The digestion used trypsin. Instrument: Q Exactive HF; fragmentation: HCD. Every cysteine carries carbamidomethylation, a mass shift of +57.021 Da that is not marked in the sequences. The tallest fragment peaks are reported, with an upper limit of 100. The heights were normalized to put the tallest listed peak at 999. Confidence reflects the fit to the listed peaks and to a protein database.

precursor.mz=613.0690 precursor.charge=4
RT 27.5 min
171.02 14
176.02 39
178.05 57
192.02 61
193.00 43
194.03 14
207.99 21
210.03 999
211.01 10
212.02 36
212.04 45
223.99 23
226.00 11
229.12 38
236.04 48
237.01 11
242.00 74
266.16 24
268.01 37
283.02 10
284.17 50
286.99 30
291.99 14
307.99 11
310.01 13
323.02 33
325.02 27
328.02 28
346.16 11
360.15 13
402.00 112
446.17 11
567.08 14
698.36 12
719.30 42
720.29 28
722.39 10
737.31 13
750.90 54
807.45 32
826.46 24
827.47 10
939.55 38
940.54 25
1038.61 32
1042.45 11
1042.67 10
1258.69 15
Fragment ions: y2+ +HK = 284.17 | y5+ +EWV = 698.36 | y6+ +K = 826.46 | y7+ +L = 939.55 | y8+ +V = 1038.61 | y10+ +GY = 1258.69 | y12++ +NA = 722.39 | y13++ +G = 750.90 | y14++ +I = 807.45 | b7+ = 737.31 | y2-H2O+ = 266.16 | b7-H2O+ = 719.30 | b7-NH3+ = 720.29
Suggested sequence: YGTEANTVIGNAGYVLKEWVHK, 90%
Modifications: none
Error: +1.3 ppm
Share of listed intensity explained: 16%
Backbone bonds with an ion: 10 of 21
Observed mass: 2448.247 Da